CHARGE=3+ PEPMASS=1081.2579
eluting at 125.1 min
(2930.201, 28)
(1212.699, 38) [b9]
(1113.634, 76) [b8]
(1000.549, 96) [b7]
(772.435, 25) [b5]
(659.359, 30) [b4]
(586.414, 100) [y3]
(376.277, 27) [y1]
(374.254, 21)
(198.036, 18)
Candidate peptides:
  [+229.1629]-NLSDLIDLVPSLC[+57.0215]EDLLSSVDQPLK[+229.1629] - highly likely, 90%
Chemical formula: C137[13C]8H243N31[15N]2O47S; Explained intensity: 85%; Protein match: F-actin-capping protein subunit beta (capzb, A0A8M3AUB3); Species: Danio rerio; Precursor neutral mass: 3240.752 Da; Order not fixed by the main ion series: N1-D4, I6-D7, P10-Q22, P23-L24

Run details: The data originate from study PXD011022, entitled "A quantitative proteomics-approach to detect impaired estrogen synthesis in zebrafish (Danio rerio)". Material from Danio rerio was analysed. Recorded for this sample: material: testis; time: 21 days exposure. The peptides come from proteins digested with trypsin. Instrument = Q Exactive.